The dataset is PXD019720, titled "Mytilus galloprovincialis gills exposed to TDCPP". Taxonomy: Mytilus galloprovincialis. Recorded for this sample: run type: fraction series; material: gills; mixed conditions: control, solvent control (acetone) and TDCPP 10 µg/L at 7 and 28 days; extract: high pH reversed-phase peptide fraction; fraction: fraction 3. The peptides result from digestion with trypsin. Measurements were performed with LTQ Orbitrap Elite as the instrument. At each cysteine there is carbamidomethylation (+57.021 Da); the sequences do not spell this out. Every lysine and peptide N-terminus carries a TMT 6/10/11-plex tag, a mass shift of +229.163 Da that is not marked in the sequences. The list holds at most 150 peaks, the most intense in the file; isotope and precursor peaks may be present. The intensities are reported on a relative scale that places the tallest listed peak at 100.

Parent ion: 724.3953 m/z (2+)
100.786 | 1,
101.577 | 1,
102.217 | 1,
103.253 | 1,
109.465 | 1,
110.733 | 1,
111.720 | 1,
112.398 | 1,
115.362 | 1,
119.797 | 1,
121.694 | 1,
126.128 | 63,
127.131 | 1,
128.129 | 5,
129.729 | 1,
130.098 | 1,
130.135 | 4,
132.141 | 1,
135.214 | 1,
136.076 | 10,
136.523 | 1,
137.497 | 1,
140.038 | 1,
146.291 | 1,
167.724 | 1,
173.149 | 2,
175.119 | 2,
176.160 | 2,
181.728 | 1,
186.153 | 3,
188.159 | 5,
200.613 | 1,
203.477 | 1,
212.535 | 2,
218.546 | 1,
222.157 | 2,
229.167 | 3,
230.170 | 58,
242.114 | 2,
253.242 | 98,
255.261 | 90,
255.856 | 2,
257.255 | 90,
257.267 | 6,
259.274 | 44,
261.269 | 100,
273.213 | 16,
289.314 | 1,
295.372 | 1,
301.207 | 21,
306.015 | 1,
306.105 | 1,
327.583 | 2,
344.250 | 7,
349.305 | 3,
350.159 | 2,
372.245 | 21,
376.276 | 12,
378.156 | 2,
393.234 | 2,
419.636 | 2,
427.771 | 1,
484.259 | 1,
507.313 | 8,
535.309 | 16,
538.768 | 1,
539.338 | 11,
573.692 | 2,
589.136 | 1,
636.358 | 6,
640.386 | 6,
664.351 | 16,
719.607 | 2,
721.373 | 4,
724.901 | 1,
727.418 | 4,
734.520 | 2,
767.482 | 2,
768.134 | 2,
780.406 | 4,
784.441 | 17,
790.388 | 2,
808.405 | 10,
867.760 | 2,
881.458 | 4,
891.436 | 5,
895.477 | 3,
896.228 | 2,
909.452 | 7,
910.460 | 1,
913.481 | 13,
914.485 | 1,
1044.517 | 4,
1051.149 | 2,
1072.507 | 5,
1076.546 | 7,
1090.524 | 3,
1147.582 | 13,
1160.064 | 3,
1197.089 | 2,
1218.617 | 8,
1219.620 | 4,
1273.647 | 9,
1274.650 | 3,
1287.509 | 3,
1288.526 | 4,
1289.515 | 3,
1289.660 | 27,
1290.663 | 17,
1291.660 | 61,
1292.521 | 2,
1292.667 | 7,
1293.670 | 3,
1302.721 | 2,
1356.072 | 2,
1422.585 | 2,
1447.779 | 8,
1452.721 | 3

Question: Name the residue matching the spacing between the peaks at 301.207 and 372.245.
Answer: Spacing 71.038 -> alanine (A), residue mass 71.037.

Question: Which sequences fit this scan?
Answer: AAYEGSTYK, very high, 99%

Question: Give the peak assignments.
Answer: tag reporter 126.128 | tag reporter 127.131 | tag reporter 128.129 | tag reporter 130.135 | imm. Y 136.076 | whole tag 230.170 | a1 273.213 | b1 301.207 | a2 344.250 | b2 372.245 | y1 376.276 | a3 507.313 | b3 535.309 | y2 539.338 | a4 636.358 | y3 640.386 | b4 664.351 | b5 721.373 | y4 727.418 | a6 780.406 | y5 784.441 | b6-H2O 790.388 | b6 808.405 | a7 881.458 | b7-H2O 891.436 | y6-H2O 895.477 | b7 909.452 | b7 isotope 910.460 | y6 913.481 | y6 isotope 914.485 | a8 1044.517 | b8 1072.507 | y7 1076.546 | y8 1147.582 | p 1447.779

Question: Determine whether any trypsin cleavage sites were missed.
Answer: Missed cleavages: none.

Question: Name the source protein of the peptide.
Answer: Uncharacterized protein (MGAL_10B032120, A0A8B6CYA5), residues 408 to 416; the same sequence is also encoded elsewhere (other genes: 1).

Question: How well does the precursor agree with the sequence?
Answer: m/z (calc) = 724.3953; error = 0.0 ppm.